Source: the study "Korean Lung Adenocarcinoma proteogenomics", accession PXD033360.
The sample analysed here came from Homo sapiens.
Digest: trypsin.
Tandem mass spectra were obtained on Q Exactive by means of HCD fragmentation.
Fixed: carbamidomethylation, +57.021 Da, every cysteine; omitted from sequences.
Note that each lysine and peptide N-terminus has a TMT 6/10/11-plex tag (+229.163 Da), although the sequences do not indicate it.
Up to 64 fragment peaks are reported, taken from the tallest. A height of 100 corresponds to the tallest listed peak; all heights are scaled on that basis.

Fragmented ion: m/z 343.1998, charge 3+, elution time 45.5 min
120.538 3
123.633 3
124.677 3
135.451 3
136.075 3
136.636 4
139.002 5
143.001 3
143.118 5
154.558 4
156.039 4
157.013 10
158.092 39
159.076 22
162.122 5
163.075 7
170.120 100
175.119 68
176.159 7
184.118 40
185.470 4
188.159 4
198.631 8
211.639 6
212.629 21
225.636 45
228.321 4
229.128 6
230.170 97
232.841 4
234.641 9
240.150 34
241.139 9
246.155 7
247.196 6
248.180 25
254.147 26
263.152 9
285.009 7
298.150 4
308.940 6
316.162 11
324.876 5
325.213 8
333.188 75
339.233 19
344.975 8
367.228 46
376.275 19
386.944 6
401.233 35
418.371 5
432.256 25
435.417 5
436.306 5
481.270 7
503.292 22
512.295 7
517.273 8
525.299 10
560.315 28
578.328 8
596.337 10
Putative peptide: HTGAVSAR
Estimated confidence: near certain, 99%
Chemical formula: C40[13C]4H75N14[15N]O13 | Precursor mass error: +0.2 ppm | Matched intensity: 59% | Bond coverage: 7 of 7 | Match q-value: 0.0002 | Organism: Homo sapiens | Precursor neutral mass: 1026.578 Da | Residues the ladder does not order: none
Peak annotations: 175.119 y1; 246.155 y2; 333.188 y3; 432.256 y4; 503.292 y5; 560.315 y6; 367.228 b1; 184.118 b1++; 234.641 b2++; 525.299 b3; 263.152 b3++; 596.337 b4; 158.092 y1-NH3; 229.128 y2-NH3; 316.162 y3-NH3; 225.636 b2-H2O++; 254.147 b3-H2O++; 578.328 b4-H2O; 339.233 a1; 159.076 TG internal; 230.170 cleaved tag